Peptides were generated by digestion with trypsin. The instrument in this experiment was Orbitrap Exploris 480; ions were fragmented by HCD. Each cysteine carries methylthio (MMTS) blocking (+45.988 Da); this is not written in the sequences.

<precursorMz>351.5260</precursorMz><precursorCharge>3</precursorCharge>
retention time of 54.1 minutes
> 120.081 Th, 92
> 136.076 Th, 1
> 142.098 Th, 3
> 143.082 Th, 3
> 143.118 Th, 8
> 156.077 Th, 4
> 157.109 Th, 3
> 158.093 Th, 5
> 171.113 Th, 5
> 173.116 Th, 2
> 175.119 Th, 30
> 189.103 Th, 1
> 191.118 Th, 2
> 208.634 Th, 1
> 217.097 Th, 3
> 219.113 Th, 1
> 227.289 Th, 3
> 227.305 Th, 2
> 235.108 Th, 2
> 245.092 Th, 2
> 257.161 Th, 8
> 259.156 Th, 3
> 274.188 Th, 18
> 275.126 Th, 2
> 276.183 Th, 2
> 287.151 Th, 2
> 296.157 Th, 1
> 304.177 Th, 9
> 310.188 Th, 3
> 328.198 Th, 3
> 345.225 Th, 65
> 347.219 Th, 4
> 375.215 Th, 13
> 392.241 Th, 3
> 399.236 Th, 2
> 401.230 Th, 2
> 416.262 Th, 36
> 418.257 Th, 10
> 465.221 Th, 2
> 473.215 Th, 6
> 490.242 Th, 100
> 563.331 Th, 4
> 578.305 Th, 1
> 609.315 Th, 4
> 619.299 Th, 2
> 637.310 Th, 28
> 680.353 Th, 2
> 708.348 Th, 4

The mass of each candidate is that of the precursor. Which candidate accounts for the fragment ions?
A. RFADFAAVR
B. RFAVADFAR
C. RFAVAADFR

Option: A; peptide: RFADFAAVR.

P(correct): 99%
Peaks accounted for:
120.081 → immonium F
143.082 → int AA
143.118 → int AV-CO
157.109 → y1-H2O
158.093 → y1-NH3
171.113 → int AV
173.116 → y3++
175.119 → y1
191.118 → int FA-CO
208.634 → y4++
219.113 → int FA
257.161 → y2-NH3
274.188 → y2
276.183 → a2
287.151 → b2-NH3
304.177 → b2
328.198 → y3-NH3
345.225 → y3
347.219 → a3
375.215 → b3
399.236 → y4-NH3
416.262 → y4
473.215 → b4-NH3
490.242 → b4
563.331 → y5
609.315 → a5
619.299 → b5-H2O
637.310 → b5
680.353 → a6
708.348 → b6